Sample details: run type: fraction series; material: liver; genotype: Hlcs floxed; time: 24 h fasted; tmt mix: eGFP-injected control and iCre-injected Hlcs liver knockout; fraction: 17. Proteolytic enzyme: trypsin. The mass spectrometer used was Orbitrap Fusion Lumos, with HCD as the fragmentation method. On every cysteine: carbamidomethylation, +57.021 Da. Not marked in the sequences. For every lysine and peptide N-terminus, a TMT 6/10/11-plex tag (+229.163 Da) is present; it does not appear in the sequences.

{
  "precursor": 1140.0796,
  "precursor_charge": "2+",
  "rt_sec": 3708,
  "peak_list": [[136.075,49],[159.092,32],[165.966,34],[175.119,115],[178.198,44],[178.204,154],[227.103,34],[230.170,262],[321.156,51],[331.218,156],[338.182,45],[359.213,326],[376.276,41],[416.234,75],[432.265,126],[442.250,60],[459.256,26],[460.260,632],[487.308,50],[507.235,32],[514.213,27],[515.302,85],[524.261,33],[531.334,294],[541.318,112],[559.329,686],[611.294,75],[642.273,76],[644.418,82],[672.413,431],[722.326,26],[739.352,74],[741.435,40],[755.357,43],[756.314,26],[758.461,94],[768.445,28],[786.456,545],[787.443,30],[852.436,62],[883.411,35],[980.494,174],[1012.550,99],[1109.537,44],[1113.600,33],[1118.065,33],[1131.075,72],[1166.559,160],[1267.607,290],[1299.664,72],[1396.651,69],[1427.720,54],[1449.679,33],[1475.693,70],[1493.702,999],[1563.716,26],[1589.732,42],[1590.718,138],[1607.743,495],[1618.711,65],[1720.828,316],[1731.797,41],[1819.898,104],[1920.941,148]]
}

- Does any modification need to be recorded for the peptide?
  None.

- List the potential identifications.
  ETVINPETGEQIQSWYR (prob. 99%)

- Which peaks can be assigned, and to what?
  136.075 (Imm-Y); 159.092 (Imm-W); 175.119 (y1+); 227.103 (int PE); 230.170 (cleaved tag); 321.156 (y2-NH3+); 331.218 (a1+); 338.182 (y2+); 359.213 (b1+); 432.265 (a2+); 442.250 (b2-H2O+); 460.260 (b2+); 507.235 (y3-NH3+); 514.213 (int PETGE); 524.261 (y3+); 531.334 (a3+); 541.318 (b3-H2O+); 559.329 (b3+); 611.294 (y4+); 642.273 (int PETGEQ); 644.418 (a4+); 672.413 (b4+); 722.326 (y5-NH3+); 739.352 (y5+); 758.461 (a5+); 768.445 (b5-H2O+); 786.456 (b5+); 852.436 (y6+); 980.494 (y7+); 1012.550 (b7+); 1109.537 (y8+); 1113.600 (b8+); 1131.075 (precursor-H2O++); 1166.559 (y9+); 1267.607 (y10+); 1299.664 (b10+); 1396.651 (y11+); 1427.720 (b11+); 1475.693 (y12-H2O+); 1493.702 (y12+); 1589.732 (y13-H2O+); 1590.718 (y13-NH3+); 1607.743 (y13+); 1720.828 (y14+); 1819.898 (y15+); 1920.941 (y16+)

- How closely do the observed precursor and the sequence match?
  By calculation the m/z is 1140.0789, which means an error of +0.6 ppm.

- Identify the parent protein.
  Dipeptidyl peptidase 3 (Dpp3, Q99KK7), residues 474 to 490.

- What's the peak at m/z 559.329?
  The ion b3+ gives the peak at m/z 559.329; it corresponds to the first 3 residues (ETV), charge 1+.

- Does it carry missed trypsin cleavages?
  Missed cleavages: none.